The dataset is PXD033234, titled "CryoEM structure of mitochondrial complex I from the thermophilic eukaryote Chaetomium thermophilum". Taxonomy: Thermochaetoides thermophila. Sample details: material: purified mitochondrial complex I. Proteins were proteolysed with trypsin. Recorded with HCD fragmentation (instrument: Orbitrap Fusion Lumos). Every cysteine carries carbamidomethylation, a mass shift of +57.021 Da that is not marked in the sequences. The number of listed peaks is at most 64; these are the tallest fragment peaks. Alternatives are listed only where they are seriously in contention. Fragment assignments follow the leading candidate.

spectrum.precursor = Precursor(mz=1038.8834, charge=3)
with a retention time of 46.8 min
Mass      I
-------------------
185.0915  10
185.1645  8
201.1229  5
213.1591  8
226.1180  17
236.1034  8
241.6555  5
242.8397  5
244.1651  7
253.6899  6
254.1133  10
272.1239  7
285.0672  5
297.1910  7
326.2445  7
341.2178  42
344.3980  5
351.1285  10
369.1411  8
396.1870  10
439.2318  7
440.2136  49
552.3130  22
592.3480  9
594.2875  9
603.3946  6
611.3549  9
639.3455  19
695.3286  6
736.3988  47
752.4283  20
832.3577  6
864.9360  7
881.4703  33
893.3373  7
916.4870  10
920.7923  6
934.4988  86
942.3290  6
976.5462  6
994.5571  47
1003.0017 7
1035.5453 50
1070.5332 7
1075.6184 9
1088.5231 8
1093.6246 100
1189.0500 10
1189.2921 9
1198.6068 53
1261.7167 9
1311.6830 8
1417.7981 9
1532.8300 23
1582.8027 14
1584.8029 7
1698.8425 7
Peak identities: y(2) (244.17), y(3) (341.22), y(5) (552.31), y(7) (736.40), y(9) (934.50), y(10) (1035.55), y(11) (1198.61), y(12) (1311.68), y(15) (1582.80), b(2) (201.12), b(6) (639.35), b(7) (752.43), b(8) (881.47), b(9) (994.56), b(10) (1093.62), b(12) (1261.72), b(14) (1417.80), b(15) (1532.83), y(9)-H2O (916.49), y(20)-NH3^2+ (1003.00), b(9)-H2O (976.55), b(10)-H2O (1075.62), int(PS) (185.09), int(LV-CO) (185.16), int(LV) (213.16), int(PAG) (226.12), int(GVD) (272.12), int(PSPN) (396.19), int(STLH) (439.23), int(PAGVD) (440.21), int(PTPSPN) (594.29)
Possible identities: {"SISTLHIELVPAGVDPSSLYTPTPSPNPPK": 0.99}
Chemical formula: C141H224N34O45
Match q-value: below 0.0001
Observed mass: 3113.628 Da
Order taken from the database: S1-I2, S3-H6, P11-A12, G13-V14, P16-S18, P22-T23, P24-S25, P26-N27, P29-K30